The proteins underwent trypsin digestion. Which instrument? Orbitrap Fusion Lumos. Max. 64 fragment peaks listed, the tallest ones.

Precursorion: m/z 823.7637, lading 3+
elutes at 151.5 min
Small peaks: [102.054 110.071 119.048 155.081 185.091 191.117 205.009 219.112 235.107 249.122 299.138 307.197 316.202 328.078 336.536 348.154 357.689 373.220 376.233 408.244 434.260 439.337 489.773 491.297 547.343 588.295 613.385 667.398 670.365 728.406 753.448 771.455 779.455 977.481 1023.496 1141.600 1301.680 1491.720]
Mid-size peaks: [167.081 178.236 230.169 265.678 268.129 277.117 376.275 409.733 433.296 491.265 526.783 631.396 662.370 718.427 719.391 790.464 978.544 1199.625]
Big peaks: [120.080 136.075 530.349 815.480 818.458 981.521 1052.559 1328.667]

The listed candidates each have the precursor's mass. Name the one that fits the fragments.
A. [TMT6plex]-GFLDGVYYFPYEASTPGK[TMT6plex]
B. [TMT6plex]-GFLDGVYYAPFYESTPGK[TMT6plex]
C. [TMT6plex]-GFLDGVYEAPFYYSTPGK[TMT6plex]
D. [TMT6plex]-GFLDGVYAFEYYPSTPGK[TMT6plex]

D
The matched b and y ions number 13 for A, 13 for B, 13 for C and 22 for D.

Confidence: 99%
Matched peaks:
102.054: E immonium
120.080: F immonium
136.075: Y immonium
155.081: int(PG)
167.081: int(PS-H2O)
185.091: int(PS)
191.117: int(AF-CO)
219.112: int(AF)
230.169: intact tag
235.107: int(YA)
249.122: int(FE-CO)
265.678: y3++
277.117: int(FE)
307.197: y4-H2O++
316.202: y4++
348.154: int(AFE)
376.275: y1+
408.244: y6++
433.296: y2+
434.260: b2+
489.773: y7++
530.349: y3+
547.343: b3+
613.385: y4-H2O+
631.396: y4+
662.370: b4+
718.427: y5+
719.391: b5+
790.464: a6+
815.480: y6+
818.458: b6+
978.544: y7+
981.521: b7+
1052.559: b8+
1141.600: y8+
1199.625: b9+
1328.667: b10+
1491.720: b11+